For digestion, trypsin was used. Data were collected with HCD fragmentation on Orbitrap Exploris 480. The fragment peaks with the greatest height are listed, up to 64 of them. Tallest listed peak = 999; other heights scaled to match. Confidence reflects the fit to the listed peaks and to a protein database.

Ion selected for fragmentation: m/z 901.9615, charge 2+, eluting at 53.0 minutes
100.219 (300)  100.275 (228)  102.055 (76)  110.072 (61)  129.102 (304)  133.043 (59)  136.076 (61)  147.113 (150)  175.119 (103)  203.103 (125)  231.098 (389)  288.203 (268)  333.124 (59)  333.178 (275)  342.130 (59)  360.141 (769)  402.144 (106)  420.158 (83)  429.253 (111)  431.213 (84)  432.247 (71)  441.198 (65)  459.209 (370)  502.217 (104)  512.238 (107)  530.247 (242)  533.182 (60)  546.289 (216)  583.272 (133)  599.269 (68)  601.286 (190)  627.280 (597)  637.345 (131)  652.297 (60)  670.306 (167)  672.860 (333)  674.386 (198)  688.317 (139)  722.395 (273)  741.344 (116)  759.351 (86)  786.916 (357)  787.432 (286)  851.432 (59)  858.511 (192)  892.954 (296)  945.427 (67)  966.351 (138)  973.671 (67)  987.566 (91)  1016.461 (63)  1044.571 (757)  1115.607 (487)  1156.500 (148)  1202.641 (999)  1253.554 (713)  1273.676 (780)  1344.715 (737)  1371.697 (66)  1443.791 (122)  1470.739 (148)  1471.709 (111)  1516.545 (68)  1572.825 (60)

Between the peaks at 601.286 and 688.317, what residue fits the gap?
The gap is 87.031, which matches serine (S), residue mass 87.032.

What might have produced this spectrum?
TEEVAASAGEALKNVGEK
How sure: 99%

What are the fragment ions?
  102.055 imm E
  129.102 y1-H2O
  147.113 y1
  203.103 a2
  231.098 b2
  333.178 y3
  342.130 b3-H2O
  360.141 b3
  431.213 a4
  432.247 y4
  441.198 b4-H2O
  459.209 b4
  512.238 b5-H2O
  530.247 b5
  546.289 y5
  583.272 b6-H2O
  601.286 b6
  637.345 y13^2+
  670.306 b7-H2O
  672.860 y14^2+
  674.386 y6
  688.317 b7
  722.395 y15^2+
  741.344 b8-H2O
  759.351 b8
  786.916 y16^2+
  851.432 y17^2+
  858.511 y8
  892.954 p-H2O^2+
  945.427 b10
  1016.461 b11
  1044.571 y10
  1115.607 y11
  1202.641 y12
  1273.676 y13
  1344.715 y14
  1443.791 y15
  1470.739 b15
  1572.825 y16

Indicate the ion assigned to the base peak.
m/z 1202.641: y12, the last 12 residues (SAGEALKNVGEK), charge 1+.

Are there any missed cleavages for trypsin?
1 found, after K13.

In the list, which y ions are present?
y1, y3, y4, y5, y6, y8, y10, y11, y12, y13, y14, y15, y16 and y17.

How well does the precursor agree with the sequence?
Computed m/z 901.9602, giving +1.5 ppm error.